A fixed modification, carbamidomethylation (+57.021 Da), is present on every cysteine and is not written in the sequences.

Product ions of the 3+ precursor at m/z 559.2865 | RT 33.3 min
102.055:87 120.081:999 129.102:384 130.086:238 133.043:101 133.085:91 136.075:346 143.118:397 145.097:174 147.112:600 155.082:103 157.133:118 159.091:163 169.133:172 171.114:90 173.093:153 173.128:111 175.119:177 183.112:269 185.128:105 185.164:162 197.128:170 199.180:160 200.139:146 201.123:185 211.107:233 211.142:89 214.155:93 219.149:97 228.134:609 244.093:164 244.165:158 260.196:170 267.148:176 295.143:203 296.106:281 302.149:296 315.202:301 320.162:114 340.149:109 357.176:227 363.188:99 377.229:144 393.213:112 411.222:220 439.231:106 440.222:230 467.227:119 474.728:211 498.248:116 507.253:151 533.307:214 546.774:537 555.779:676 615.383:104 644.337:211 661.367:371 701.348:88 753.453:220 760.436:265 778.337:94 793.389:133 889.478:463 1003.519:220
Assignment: ATFFVPPGTGGGGGGTPAK (confidence 99%)
PTMs: none | Formula: C76H114N20O23 | Explained intensity: 49% | Bonds covered: 8 of 18 | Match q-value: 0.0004 | Peptide ends: one end was not made by the enzyme | Stretches of unproven order: A1-T2, P7-G11, G12-T16, P17-A18
Peak labels:
102.055 87 ?
120.081 999 immonium F
129.102 384 y1-H2O
130.086 238 y1-NH3
133.043 101 ?
133.085 91 ?
136.075 346 ?
143.118 397 ?
145.097 174 a2
147.112 600 y1
155.082 103 b2-H2O
157.133 118 ?
159.091 163 ?
169.133 172 VP-CO internal
171.114 90 ?
173.093 153 b2
173.128 111 ?
175.119 177 ?
183.112 269 ?
185.128 105 ?
185.164 162 ?
197.128 170 VP internal
199.180 160 ?
200.139 146 y2-H2O
201.123 185 y2-NH3
211.107 233 ?
211.142 89 ?
214.155 93 ?
219.149 97 ?
228.134 609 y5-H2O²⁺
244.093 164 ?
244.165 158 ?
260.196 170 ?
267.148 176 FF-CO internal
295.143 203 FF internal
296.106 281 ?
302.149 296 b3-H2O
315.202 301 y3
320.162 114 b3
340.149 109 ?
357.176 227 ?
363.188 99 ?
377.229 144 ?
393.213 112 ?
411.222 220 ?
439.231 106 a4
440.222 230 ?
467.227 119 b4
474.728 211 ?
498.248 116 y13-H2O²⁺
507.253 151 y13²⁺
533.307 214 ?
546.774 537 y14-H2O²⁺
555.779 676 y14²⁺
615.383 104 ?
644.337 211 y8
661.367 371 ?
701.348 88 ?
753.453 220 ?
760.436 265 ?
778.337 94 ?
793.389 133 ?
889.478 463 ?
1003.519 220 ?

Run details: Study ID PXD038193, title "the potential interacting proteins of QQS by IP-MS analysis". The sample material stems from Arabidopsis thaliana. Recorded for this sample: material: anthers; time: flower stage 12-15; genotype: QQS overexpression (35S:QQS-GFP); extract: anti-GFP immunoprecipitation. Proteins were proteolysed with trypsin. Fragment spectra were generated by HCD and measured on LTQ.